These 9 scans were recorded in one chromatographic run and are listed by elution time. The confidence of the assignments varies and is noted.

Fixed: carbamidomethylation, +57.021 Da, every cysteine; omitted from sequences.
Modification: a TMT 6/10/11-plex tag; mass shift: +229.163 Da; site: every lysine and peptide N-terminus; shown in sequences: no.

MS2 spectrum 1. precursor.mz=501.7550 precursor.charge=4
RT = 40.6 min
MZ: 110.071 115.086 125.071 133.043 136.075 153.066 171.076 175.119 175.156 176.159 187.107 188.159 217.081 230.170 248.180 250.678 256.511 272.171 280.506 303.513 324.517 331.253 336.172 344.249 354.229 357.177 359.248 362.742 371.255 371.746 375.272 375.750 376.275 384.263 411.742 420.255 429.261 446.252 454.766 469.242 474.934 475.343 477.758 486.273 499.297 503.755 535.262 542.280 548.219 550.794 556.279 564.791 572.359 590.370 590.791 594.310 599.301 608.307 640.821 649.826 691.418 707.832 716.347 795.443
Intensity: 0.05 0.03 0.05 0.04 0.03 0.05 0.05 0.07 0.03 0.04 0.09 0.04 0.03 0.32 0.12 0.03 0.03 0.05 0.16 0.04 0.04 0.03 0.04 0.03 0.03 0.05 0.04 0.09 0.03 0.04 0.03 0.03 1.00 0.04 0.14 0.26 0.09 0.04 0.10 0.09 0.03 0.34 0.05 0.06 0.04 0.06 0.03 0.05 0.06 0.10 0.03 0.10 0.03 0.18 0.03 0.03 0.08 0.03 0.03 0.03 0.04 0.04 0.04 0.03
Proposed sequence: RRLS(ph)DCESTDVK
Probability correct: 98%
Could also be: nothing close
Matched intensity: 52%
Protein's organism: Homo sapiens
Stretches of unproven order: R1-D5, C6-S8
Peak identities:
| m/z | ion |
|---|---|
| 133.043 | C(cam) immonium |
| 217.081 | ES internal |
| 230.170 | cleaved tag |
| 359.248 | y1-NH3 |
| 362.742 | b4-H3PO4 2+ |
| 376.275 | y1 |
| 420.255 | b5-H3PO4 2+ |
| 469.242 | b5 2+ |
| 475.343 | y2 |
| 564.791 | b7-H3PO4 2+ |
| 572.359 | y3-H2O |
| 590.370 | y3 |
| 608.307 | b8-H3PO4 2+ |
| 691.418 | y4 |
| 716.347 | b10-H3PO4 2+ |

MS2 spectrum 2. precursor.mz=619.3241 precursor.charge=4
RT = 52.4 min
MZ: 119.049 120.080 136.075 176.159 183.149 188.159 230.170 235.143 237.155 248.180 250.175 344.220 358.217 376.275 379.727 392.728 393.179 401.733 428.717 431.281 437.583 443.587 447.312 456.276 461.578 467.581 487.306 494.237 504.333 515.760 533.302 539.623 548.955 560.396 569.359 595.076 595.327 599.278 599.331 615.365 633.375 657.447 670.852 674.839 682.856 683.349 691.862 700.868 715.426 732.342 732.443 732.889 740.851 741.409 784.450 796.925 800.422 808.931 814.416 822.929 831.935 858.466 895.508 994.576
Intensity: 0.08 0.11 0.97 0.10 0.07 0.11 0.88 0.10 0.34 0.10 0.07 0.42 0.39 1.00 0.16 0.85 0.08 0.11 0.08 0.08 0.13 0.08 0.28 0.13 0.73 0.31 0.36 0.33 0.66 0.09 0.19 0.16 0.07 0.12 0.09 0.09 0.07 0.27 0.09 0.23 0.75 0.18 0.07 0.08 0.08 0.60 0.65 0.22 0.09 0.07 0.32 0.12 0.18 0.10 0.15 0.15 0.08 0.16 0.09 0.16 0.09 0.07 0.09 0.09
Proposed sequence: SRIES(ph)PERTDVYVEQK
Probability correct: 99%
Could also be: nothing close
Matched intensity: 60%
Protein's organism: Homo sapiens
Stretches of unproven order: S1-R2, I3-E4, P6-D10
Peak identities:
| m/z | ion |
|---|---|
| 136.075 | Y immonium |
| 230.170 | cleaved tag |
| 237.155 | b2 2+ |
| 358.217 | b4 2+ |
| 376.275 | y1 |
| 392.728 | b5-H3PO4 2+ |
| 456.276 | b2-NH3 |
| 487.306 | y2-NH3 |
| 494.237 | b10 3+ |
| 504.333 | y2 |
| 569.359 | b3-NH3 |
| 599.278 | PERTD internal |
| 615.365 | y3-H2O |
| 633.375 | y3 |
| 691.862 | b10-H3PO4 2+ |
| 715.426 | b4 |
| 732.342 | b10-NH3 2+ |
| 732.443 | y4 |
| 740.851 | b10 2+ |
| 784.450 | b5-H3PO4 |
| 796.925 | y11 2+ |
| 822.929 | b12-H3PO4 2+ |
| 895.508 | y5 |
| 994.576 | y6 |

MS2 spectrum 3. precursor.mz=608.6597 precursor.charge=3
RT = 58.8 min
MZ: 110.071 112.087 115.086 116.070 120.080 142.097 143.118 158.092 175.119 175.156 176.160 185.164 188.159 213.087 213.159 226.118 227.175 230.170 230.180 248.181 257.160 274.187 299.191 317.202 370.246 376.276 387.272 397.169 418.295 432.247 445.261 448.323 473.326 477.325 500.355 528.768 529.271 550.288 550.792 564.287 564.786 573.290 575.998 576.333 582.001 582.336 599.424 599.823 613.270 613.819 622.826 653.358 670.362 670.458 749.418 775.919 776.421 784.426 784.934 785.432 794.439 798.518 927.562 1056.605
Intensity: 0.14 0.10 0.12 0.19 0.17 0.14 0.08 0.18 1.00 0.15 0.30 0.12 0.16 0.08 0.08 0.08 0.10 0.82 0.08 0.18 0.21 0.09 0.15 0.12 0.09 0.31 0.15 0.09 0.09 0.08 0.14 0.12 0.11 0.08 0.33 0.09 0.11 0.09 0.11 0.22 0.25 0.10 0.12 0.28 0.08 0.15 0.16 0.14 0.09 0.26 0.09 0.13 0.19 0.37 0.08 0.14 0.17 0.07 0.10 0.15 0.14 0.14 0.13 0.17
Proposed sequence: SQS(ph)REEQAVLLVR
Probability correct: 75%
Could also be: S(ph)QSREEQAVLLVR (prob. 20%)
The fragments leave the site open.
Protein's organism: Homo sapiens
Peak identities, assuming the first:
| m/z | ion |
|---|---|
| 112.087 | R-NH3 immonium |
| 158.092 | y1-NH3 |
| 175.119 | y1 |
| 230.170 | cleaved tag |
| 257.160 | y2-NH3 |
| 274.187 | y2 |
| 317.202 | b1 |
| 370.246 | y3-NH3 |
| 387.272 | y3 |
| 445.261 | b2 |
| 500.355 | y4 |
| 528.768 | b7-H3PO4 2+ |
| 529.271 | b7-H3PO4 2+ iso1 |
| 564.287 | b8-H3PO4 2+ |
| 564.786 | b8-H3PO4 2+ iso1 |
| 575.998 | precursor-H3PO4 3+ |
| 599.424 | y5 |
| 613.270 | b8 2+ |
| 613.819 | b9-H3PO4 2+ |
| 670.362 | b10-H3PO4 2+ |
| 670.458 | y6 |
| 798.518 | y7 |
| 927.562 | y8 |
| 1056.605 | y9 |

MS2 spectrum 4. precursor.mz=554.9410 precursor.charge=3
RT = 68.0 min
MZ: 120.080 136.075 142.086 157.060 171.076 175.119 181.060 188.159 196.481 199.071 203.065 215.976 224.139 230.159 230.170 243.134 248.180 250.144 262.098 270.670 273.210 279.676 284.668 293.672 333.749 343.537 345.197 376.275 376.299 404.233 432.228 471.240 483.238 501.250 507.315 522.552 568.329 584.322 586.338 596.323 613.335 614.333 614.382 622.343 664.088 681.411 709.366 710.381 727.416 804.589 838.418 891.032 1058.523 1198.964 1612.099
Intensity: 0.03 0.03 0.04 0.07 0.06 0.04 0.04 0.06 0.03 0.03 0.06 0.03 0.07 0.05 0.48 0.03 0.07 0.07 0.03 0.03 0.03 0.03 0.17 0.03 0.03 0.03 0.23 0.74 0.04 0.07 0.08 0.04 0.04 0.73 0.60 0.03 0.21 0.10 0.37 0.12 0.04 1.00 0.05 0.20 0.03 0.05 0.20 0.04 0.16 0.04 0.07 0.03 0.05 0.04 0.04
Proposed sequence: DSS(ph)LLESDMK
Probability correct: 99%
Could also be: nothing close
Matched intensity: 63%
Protein's organism: Homo sapiens
Stretches of unproven order: S3-L5, E6-S7
Peak identities:
| m/z | ion |
|---|---|
| 203.065 | SD internal |
| 230.170 | cleaved tag |
| 243.134 | LE internal |
| 345.197 | b1 |
| 376.275 | y1 |
| 404.233 | a2 |
| 432.228 | b2 |
| 501.250 | b3-H3PO4 |
| 507.315 | y2 |
| 614.333 | b4-H3PO4 |
| 622.343 | y3 |
| 727.416 | b5-H3PO4 |
| 838.418 | y5 |
| 1058.523 | b8-H3PO4 |

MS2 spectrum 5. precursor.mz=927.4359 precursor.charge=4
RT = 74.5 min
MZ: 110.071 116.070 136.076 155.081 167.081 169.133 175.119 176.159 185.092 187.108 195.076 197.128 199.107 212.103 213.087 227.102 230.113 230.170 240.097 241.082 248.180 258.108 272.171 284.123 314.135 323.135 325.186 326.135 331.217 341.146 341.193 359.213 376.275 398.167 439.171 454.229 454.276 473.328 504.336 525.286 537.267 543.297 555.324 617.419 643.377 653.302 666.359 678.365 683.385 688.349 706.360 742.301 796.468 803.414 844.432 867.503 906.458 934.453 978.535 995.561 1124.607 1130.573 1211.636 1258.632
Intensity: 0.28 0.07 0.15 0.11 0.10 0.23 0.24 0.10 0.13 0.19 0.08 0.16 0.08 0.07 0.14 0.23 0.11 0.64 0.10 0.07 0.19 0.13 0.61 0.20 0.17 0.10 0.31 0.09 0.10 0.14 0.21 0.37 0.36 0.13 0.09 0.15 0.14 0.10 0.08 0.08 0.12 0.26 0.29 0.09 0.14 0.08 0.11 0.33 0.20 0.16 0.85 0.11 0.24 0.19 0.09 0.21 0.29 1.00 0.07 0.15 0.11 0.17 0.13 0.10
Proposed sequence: EPSYPMPVQETQAPESPGENSEQALQTLS(ph)PR
Probability correct: 99%
Could also be: nothing close
Matched intensity: 78%
Protein's organism: Homo sapiens
Stretches of unproven order: P2-S3, P7-V8, E10-Q26, T27-L28
Peak identities:
| m/z | ion |
|---|---|
| 136.076 | Y immonium |
| 155.081 | PG internal |
| 167.081 | PS-H2O internal |
| 169.133 | PV-CO internal |
| 175.119 | y1 |
| 185.092 | PS internal |
| 197.128 | PV internal |
| 199.107 | PE-CO internal |
| 212.103 | TQ-H2O internal |
| 227.102 | PE internal |
| 230.113 | TQ internal |
| 230.170 | cleaved tag |
| 240.097 | QE-H2O internal |
| 258.108 | QE internal |
| 272.171 | y2 |
| 284.123 | PGE internal |
| 314.135 | PES internal |
| 325.186 | PVQ internal |
| 331.217 | a1 |
| 341.193 | y3-H3PO4 |
| 359.213 | b1 |
| 398.167 | PGEN internal |
| 439.171 | y3 |
| 454.229 | PVQE internal |
| 454.276 | y4-H3PO4 |
| 525.286 | b3-H2O |
| 543.297 | b3 |
| 555.324 | y5-H3PO4 |
| 653.302 | y5 |
| 678.365 | a4 |
| 683.385 | y6-H3PO4 |
| 688.349 | b4-H2O |
| 706.360 | b4 |
| 796.468 | y7-H3PO4 |
| 803.414 | b5 |
| 867.503 | y8-H3PO4 |
| 906.458 | a6 |
| 934.453 | b6 |
| 995.561 | y9-H3PO4 |
| 1124.607 | y10-H3PO4 |
| 1130.573 | b8 |
| 1211.636 | y11-H3PO4 |
| 1258.632 | b9 |

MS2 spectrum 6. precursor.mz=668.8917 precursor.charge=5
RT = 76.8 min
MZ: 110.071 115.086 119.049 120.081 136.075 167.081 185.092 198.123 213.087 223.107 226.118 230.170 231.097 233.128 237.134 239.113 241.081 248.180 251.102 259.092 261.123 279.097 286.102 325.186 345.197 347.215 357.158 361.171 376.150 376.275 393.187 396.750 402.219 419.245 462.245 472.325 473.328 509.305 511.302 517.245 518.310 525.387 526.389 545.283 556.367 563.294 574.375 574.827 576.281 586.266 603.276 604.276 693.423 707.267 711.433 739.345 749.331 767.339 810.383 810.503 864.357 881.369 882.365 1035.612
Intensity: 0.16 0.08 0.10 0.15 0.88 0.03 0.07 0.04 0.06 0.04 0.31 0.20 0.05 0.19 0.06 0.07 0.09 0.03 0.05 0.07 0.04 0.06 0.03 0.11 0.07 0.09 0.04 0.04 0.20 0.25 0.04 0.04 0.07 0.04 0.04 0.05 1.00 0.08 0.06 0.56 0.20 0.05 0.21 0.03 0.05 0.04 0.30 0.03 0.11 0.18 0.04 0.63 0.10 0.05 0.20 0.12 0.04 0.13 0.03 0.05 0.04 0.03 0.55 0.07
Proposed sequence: DGDSYDPYDFS(ph)DTEEEMPQVHTPK
Probability correct: 55%
Could also be: DGDSYDPYDFSDT(ph)EEEMPQVHTPK (prob. 30%); DGDSYDPY(ph)DFSDTEEEMPQVHTPK (prob. 15%)
The fragments leave the site open.
Protein's organism: Homo sapiens
Peak identities, assuming the first:
| m/z | ion |
|---|---|
| 110.071 | H immonium |
| 120.081 | F immonium |
| 136.075 | Y immonium |
| 185.092 | DP-CO internal |
| 198.123 | PQ-CO internal |
| 213.087 | DP internal |
| 223.107 | SY-CO internal |
| 226.118 | PQ internal |
| 230.170 | cleaved tag |
| 231.097 | TE internal |
| 233.128 | PY-CO internal |
| 237.134 | VH internal |
| 239.113 | HT internal |
| 241.081 | EE-H2O internal |
| 251.102 | SY internal |
| 259.092 | EE internal |
| 261.123 | PY internal |
| 279.097 | YD internal |
| 325.186 | PQV internal |
| 345.197 | b1 |
| 347.215 | y4-H2O 2+ |
| 357.158 | MPQ internal |
| 376.150 | YDP internal |
| 376.275 | y1 |
| 396.750 | y5-H2O 2+ |
| 402.219 | b2 |
| 462.245 | PQVH internal |
| 473.328 | y2 |
| 509.305 | y7-H2O 2+ |
| 517.245 | b3 |
| 518.310 | y7 2+ |
| 556.367 | y3-H2O |
| 563.294 | PQVHT internal |
| 574.375 | y3 |
| 574.827 | y8-H2O 2+ |
| 576.281 | a4 |
| 586.266 | b4-H2O |
| 604.276 | b4 |
| 693.423 | y4-H2O |
| 711.433 | y4 |
| 739.345 | a5 |
| 749.331 | b5-H2O |
| 767.339 | b5 |
| 810.503 | y5 |
| 864.357 | b6-H2O |
| 882.365 | b6 |
| 1035.612 | y7 |

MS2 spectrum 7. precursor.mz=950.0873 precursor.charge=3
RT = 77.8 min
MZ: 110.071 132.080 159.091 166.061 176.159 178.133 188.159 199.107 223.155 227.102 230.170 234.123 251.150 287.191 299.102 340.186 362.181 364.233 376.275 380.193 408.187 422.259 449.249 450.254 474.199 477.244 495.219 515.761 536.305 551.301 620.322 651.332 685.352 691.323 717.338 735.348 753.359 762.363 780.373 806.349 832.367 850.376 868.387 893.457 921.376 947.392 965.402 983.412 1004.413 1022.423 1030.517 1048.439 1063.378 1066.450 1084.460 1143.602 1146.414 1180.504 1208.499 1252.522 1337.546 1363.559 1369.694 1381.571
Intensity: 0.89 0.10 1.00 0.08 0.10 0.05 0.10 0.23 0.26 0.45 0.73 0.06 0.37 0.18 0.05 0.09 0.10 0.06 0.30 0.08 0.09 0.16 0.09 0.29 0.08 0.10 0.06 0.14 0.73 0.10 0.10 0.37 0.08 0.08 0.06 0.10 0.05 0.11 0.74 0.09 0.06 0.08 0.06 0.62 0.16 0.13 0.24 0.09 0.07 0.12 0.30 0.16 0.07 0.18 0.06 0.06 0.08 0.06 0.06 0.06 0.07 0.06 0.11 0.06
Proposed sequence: GYTSDDDT(ph)WEPEIHLEDCK
Probability correct: 75%
Could also be: GYTS(ph)DDDTWEPEIHLEDCK (prob. 20%)
The fragments leave the site open.
Protein's organism: Homo sapiens
Peak identities, assuming the first:
| m/z | ion |
|---|---|
| 110.071 | H immonium |
| 159.091 | W immonium |
| 199.107 | EP-CO internal |
| 223.155 | IH-CO internal |
| 227.102 | EP internal |
| 230.170 | cleaved tag |
| 251.150 | IH internal |
| 287.191 | b1 |
| 340.186 | PEI internal |
| 362.181 | EIH-H2O internal |
| 364.233 | IHL internal |
| 376.275 | y1 |
| 380.193 | EIH internal |
| 422.259 | a2 |
| 450.254 | b2 |
| 477.244 | PEIH internal |
| 495.219 | HLED internal |
| 515.761 | y6 2+ |
| 536.305 | y2 |
| 551.301 | b3 |
| 620.322 | b4-H2O |
| 651.332 | y3 |
| 685.352 | y9 2+ |
| 735.348 | b5-H2O |
| 753.359 | b5 |
| 762.363 | y4-H2O |
| 780.373 | y4 |
| 850.376 | b6-H2O |
| 868.387 | b6 |
| 893.457 | y5 |
| 965.402 | b7-H2O |
| 983.412 | b7 |
| 1030.517 | y6 |
| 1048.439 | y14 2+ |
| 1066.450 | b8-H3PO4 |
| 1143.602 | y7 |
| 1146.414 | b8-H2O |
| 1252.522 | b9-H3PO4 |
| 1369.694 | y9 |
| 1381.571 | b10-H3PO4 |

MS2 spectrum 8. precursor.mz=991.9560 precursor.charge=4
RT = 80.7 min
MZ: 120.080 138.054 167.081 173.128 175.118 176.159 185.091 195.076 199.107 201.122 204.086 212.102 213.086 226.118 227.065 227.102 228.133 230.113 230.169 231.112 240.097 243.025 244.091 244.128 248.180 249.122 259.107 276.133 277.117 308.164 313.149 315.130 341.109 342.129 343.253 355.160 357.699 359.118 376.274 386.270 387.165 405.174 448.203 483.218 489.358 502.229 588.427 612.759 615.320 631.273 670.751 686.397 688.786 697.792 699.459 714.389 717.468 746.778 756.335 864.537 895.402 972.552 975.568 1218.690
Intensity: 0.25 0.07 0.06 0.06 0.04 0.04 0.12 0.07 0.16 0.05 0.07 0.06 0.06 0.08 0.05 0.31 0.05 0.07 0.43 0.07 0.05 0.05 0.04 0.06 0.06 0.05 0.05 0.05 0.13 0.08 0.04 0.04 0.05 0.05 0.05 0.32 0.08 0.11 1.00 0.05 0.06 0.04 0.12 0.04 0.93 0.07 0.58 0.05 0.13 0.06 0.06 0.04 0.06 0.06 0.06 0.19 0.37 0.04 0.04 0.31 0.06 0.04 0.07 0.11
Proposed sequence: RCS(ph)VT(ph)SMESTVSSGTQTTVQDDPEQFEVIK
Probability correct: 70%
Could also be: RCS(ph)VTS(ph)MESTVSSGTQTTVQDDPEQFEVIK (prob. 10%)
The fragments leave the site open.
Peak identities, assuming the first:
| m/z | ion |
|---|---|
| 120.080 | F immonium |
| 173.128 | TV-CO internal |
| 185.091 | DP-CO internal |
| 199.107 | PE-CO internal |
| 201.122 | TV internal |
| 212.102 | TQ-H2O internal |
| 213.086 | DP internal |
| 227.102 | PE internal |
| 228.133 | VQ internal |
| 230.113 | TQ internal |
| 230.169 | cleaved tag |
| 244.091 | QD internal |
| 249.122 | FE-CO internal |
| 259.107 | FE-H2O internal |
| 276.133 | QF internal |
| 277.117 | FE internal |
| 308.164 | b3-H3PO4 2+ |
| 342.129 | DPE internal |
| 355.160 | PEQ internal |
| 357.699 | b4-H3PO4 2+ |
| 359.118 | QDD internal |
| 376.274 | y1 |
| 386.270 | b1 |
| 387.165 | EQF-H2O internal |
| 405.174 | EQF internal |
| 448.203 | b5-H3PO4 2+ |
| 489.358 | y2 |
| 502.229 | PEQF internal |
| 588.427 | y3 |
| 615.320 | b3-H3PO4 |
| 631.273 | PEQFE internal |
| 670.751 | b8 2+ |
| 699.459 | y4-H2O |
| 714.389 | b4-H3PO4 |
| 717.468 | y4 |
| 864.537 | y5 |
| 895.402 | b5-H3PO4 |
| 975.568 | y6-NH3 |
| 1218.690 | y8 |

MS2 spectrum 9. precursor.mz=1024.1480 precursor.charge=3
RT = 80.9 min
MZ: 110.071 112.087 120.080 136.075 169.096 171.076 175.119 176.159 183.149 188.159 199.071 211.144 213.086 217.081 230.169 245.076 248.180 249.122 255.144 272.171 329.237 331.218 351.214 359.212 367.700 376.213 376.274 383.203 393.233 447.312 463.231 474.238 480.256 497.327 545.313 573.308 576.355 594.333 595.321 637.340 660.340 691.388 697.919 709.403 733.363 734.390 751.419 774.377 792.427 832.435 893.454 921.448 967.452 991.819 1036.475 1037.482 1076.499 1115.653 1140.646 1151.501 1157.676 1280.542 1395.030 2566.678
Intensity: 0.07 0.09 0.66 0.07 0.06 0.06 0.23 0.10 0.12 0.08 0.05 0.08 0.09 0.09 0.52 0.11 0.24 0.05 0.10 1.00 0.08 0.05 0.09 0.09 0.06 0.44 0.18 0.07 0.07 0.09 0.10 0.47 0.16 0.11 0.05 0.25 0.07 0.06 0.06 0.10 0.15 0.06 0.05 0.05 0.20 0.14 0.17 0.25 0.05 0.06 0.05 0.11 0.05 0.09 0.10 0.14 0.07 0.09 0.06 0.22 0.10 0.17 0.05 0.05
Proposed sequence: EDVSNFDDEFTSEAPILT(ph)PPREPR
Probability correct: 95%
Could also be: nothing close
Matched intensity: 71%
Protein's organism: Homo sapiens
Stretches of unproven order: F10-T18, P19-E22
Peak identities:
| m/z | ion |
|---|---|
| 112.087 | R-NH3 immonium |
| 120.080 | F immonium |
| 169.096 | AP internal |
| 175.119 | y1 |
| 183.149 | PI-CO internal |
| 199.071 | SE-H2O internal |
| 211.144 | PI internal |
| 217.081 | SE internal |
| 230.169 | cleaved tag |
| 245.076 | DE internal |
| 249.122 | FT internal |
| 255.144 | y2-NH3 |
| 272.171 | y2 |
| 331.218 | a1 |
| 351.214 | PPR internal |
| 359.212 | b1 |
| 367.700 | y6-NH3 2+ |
| 376.213 | y6 2+ |
| 383.203 | y3-H2O |
| 474.238 | b2 |
| 480.256 | PPRE internal |
| 545.313 | a3 |
| 573.308 | b3 |
| 637.340 | y5-NH3 |
| 660.340 | b4 |
| 734.390 | y6-NH3 |
| 751.419 | y6 |
| 774.377 | b5 |
| 893.454 | a6 |
| 921.448 | b6 |
| 1036.475 | b7 |
| 1151.501 | b8 |
| 1157.676 | y10-H3PO4 |
| 1280.542 | b9 |

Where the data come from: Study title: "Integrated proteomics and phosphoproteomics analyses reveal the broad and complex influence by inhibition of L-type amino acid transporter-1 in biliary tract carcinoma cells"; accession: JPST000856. Derived from Homo sapiens. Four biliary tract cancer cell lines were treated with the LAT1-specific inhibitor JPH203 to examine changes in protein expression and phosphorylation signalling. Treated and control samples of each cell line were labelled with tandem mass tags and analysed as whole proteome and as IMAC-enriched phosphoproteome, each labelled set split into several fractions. Sample details: strain: KKU-213; material: biliary tract cancer cells; extract: IMAC phosphopeptide enrichment. Proteolytic enzyme: trypsin. The instrument used was Q Exactive.